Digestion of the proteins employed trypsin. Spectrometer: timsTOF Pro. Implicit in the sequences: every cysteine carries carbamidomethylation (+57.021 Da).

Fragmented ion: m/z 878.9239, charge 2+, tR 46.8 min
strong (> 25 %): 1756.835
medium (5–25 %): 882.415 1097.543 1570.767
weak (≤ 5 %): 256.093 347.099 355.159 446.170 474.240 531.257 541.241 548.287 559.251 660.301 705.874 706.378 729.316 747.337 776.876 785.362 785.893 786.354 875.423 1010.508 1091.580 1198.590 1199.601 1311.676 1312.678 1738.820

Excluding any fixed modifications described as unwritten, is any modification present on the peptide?
The answer is no.

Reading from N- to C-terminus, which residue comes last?
Lysine, written K.

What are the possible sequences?
GECVLTSKPPFYACK
Certainty: 99%

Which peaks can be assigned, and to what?
347.099 → b3
446.170 → b4
474.240 → int(CVLT)
531.257 → a5
541.241 → y4
559.251 → b5
660.301 → b6
705.874 → y12^2+
706.378 → y12^2+ isotope
729.316 → b7-H2O
747.337 → b7
776.876 → y13-H2O^2+
785.362 → y6
785.893 → y13^2+
875.423 → b8
882.415 → y7
1010.508 → y8
1097.543 → y9
1198.590 → y10
1199.601 → y10 isotope
1311.676 → y11
1570.767 → y13
1756.835 → prec

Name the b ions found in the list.
b3, b4, b5, b6, b7 and b8.

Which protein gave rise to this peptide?
trypsin (GSONMT00022621001, A0A060X0D1, Oncorhynchus mykiss), residues 385 to 399; number of other genes with the same peptide: 4.

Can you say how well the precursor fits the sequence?
The error is +0.5 ppm, given a calculated m/z of 878.9235.